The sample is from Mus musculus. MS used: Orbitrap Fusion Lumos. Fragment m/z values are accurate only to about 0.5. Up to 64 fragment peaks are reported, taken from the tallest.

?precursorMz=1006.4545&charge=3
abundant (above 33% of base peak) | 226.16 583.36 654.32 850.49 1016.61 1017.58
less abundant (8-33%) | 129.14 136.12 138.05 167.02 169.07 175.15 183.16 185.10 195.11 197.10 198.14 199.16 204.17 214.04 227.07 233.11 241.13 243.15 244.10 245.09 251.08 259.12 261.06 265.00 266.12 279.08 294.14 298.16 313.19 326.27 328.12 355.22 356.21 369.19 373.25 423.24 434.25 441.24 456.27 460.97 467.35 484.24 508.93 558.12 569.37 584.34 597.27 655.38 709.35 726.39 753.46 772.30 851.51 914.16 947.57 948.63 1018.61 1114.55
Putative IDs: unidentified
Observed mass: 3016.342 Da